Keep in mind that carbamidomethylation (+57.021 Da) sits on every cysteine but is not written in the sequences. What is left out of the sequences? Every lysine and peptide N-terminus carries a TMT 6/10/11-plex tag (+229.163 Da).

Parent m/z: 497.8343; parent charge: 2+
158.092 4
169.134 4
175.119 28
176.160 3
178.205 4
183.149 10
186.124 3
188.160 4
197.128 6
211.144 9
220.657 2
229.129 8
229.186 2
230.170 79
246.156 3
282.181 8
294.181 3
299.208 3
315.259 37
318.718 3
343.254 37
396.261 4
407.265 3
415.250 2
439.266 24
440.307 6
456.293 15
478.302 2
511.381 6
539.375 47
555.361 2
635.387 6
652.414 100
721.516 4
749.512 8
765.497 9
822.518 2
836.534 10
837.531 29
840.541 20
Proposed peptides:
#1 IPVPIAR - 99%
Mods: only the fixed ones
Formula: C44[13C]4H84N11[15N]O10
Theoretical neutral mass: 993.6538 Da
Precursor error: +0.3 ppm
Bond coverage: 5 of 6
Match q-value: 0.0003
From protein: Cytochrome P450 4A14 (Cyp4a14, O35728)
Species: Mus musculus
Order taken from the database: P4-I5
Annotation: 158.092 (y1-NH3+), 169.134 (int. PV-CO), 175.119 (y1+), 183.149 (int. PI-CO), 197.128 (int. PV), 211.144 (int. PI), 229.129 (y2-NH3+), 230.170 (cleaved tag), 246.156 (y2+), 282.181 (int. PIA), 294.181 (int. PVP), 315.259 (a1+), 343.254 (b1+), 407.265 (int. PVPI), 439.266 (y4-NH3+), 440.307 (b2+), 456.293 (y4+), 478.302 (int. PVPIA), 511.381 (a3+), 539.375 (b3+), 555.361 (y5+), 635.387 (y6-NH3+), 652.414 (y6+), 721.516 (a5+), 749.512 (b5+)

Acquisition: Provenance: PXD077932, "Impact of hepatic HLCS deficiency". Sample: Mus musculus. Recorded for this sample: run type: fraction series; material: liver; genotype: Hlcs floxed; time: 24 h fasted; tmt mix: eGFP-injected control and iCre-injected Hlcs liver knockout; fraction: 10. Protein cleavage by trypsin. Fragmentation: HCD; instrument: Orbitrap Fusion Lumos.